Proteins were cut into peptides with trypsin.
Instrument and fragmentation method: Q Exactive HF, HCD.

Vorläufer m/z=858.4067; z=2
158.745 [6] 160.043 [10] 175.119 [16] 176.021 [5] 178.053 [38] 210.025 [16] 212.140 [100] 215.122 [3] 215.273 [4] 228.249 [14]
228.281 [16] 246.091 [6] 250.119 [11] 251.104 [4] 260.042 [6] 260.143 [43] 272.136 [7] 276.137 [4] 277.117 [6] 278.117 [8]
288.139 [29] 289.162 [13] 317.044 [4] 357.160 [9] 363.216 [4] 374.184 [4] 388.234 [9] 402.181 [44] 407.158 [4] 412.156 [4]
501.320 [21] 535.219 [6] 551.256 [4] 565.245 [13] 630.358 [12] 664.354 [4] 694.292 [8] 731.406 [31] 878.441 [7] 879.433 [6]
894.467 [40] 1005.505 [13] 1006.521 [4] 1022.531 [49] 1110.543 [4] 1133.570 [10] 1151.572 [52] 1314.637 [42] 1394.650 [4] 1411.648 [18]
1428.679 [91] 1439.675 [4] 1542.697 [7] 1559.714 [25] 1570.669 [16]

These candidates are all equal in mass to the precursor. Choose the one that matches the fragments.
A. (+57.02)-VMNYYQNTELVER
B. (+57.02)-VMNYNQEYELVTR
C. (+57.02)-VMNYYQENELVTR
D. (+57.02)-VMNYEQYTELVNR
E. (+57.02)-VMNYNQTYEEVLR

D
Matched ions (b and y): 8 for A, 8 for B, 9 for C, 16 for D and 8 for E.

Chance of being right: 85%
Peak assignments: 175.119: y1 | 289.162: y2 | 388.234: y3 | 501.320: y4 | 630.358: y5 | 731.406: y6 | 894.467: y7 | 1022.531: y8 | 1151.572: y9 | 1314.637: y10 | 1428.679: y11 | 1559.714: y12 | 288.139: b2 | 402.181: b3 | 565.245: b4 | 694.292: b5 | 272.136: y2-NH3 | 1005.505: y8-NH3 | 1133.570: y9-H2O | 1411.648: y11-NH3 | 1542.697: y12-NH3 | 260.143: a2 | 374.184: a3 | 246.091: int. MN | 407.158: int. NYE | 535.219: int. NYEQ